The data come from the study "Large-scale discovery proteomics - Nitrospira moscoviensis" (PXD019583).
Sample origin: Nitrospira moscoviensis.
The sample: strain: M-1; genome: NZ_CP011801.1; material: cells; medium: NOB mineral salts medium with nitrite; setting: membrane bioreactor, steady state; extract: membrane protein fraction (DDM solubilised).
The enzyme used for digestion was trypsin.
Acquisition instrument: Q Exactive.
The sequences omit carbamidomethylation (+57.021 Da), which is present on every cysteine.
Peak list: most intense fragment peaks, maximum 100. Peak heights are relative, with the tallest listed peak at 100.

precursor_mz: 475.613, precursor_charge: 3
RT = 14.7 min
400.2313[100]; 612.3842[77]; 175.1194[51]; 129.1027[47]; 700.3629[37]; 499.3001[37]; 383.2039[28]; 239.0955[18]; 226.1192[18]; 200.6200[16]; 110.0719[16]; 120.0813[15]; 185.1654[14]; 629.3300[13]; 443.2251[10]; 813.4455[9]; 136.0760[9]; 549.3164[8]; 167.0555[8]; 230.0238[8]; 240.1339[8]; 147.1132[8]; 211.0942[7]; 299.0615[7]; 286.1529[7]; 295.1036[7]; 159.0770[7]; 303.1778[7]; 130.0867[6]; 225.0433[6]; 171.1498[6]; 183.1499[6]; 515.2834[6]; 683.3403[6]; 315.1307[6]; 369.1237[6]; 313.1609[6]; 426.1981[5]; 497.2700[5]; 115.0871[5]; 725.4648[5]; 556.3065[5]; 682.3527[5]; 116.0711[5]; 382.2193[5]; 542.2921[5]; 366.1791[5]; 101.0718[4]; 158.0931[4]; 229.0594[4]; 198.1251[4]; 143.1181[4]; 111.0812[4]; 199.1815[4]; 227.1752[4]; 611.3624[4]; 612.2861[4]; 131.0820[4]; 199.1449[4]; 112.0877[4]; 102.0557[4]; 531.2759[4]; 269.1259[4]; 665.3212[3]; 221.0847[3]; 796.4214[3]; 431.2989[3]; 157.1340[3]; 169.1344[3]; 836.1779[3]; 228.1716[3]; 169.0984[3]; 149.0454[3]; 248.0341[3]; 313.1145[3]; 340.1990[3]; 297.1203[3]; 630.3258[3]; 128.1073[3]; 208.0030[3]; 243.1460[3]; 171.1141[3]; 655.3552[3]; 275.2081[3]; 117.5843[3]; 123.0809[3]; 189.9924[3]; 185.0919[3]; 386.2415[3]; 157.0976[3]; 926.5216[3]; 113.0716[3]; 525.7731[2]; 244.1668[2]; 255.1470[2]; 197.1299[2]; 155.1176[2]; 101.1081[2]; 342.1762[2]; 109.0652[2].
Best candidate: GTVKENAILVPQR
Match confidence: 0.99
Competing matches: none close
PTMs: none
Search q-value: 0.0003
Organism: Nitrospira moscoviensis
Observed mass: 1423.817 Da
Assigned peaks: y3 (400.2313); y5 (612.3842); y1 (175.1194); b7 (700.3629); y4 (499.3001); y3-NH3 (383.2039); internal-PQ (226.1192); y3^2 (200.6200); b6 (629.3300); internal-KENA (443.2251); b8 (813.4455); b3-H2O (240.1339); y2-NH3 (286.1529); b2 (159.0770); y2 (303.1778); b5 (515.2834); b7-NH3 (683.3403); internal-ENA (315.1307); b5-H2O (497.2700); y6 (725.4648); b7-H2O (682.3527); y3-H2O (382.2193); immonium Q (101.0718); y1-NH3 (158.0931); internal-PQ-CO (198.1251); internal-IL-CO (199.1815); internal-IL (227.1752); a2 (131.0820); immonium R-NH3 (112.0877); immonium E (102.0557); b8-NH3 (796.4214); internal-VP-CO (169.1344); internal-VK (228.1716); internal-ENA-H2O (297.1203); b4 (386.2415); internal-VP (197.1299); immonium K (101.1081); b7-NH3^2 (342.1762)